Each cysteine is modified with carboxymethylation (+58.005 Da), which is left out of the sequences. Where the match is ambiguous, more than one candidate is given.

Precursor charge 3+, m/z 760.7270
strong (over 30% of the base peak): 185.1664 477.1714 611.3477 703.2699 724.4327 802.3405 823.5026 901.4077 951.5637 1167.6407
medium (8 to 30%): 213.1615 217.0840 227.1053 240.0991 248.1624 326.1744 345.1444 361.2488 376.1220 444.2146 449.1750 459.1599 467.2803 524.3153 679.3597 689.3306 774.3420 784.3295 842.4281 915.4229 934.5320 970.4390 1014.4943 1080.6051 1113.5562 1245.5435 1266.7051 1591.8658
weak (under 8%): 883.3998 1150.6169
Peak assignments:
248.16	y_2 +TK
361.25	y_3 +L
524.32	y_4 +Y
611.35	y_5 +S
724.43	y_6 +I
823.50	y_7 +V
951.56	y_8 +Q
1080.61	y_9 +E
1167.64	y_10 +S
1266.71	y_11 +V
1591.87	y_14 +PEV
213.16	b_2 +LV
689.33	b_6
915.42	b_8 +PE
1014.49	b_9 +V
1113.56	b_10 +V
934.53	y_8-NH3
467.28	y_8-H2O^2+
1150.62	y_10-NH3
185.17	a_2
217.08	internal SE
227.11	internal PE
326.17	internal PEV
345.14	internal SEQ
376.12	internal P(+15.99)DM(+15.99)
444.21	internal VSEQ
477.17	internal P(+15.99)DM(+15.99)T
703.27	internal P(+15.99)DM(+15.99)TPE
Call: LVP(+15.99)DM(+15.99)TPEVVSEQVISYLTK
Confidence in the match: 0.60
Other possibilities: LVPDM(+15.99)TP(+15.99)EVVSEQVISYLTK (0.05); other (0.35)
These differ only in where the modification sits.

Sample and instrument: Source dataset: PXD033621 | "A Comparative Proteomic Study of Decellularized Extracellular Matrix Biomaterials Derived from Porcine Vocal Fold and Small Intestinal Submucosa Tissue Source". Sample organism: Sus scrofa. Recorded for this sample: material: small intestinal submucosa; treatment: decellularized (commercial). Enzyme: trypsin. Mass spectrometer: Orbitrap Fusion.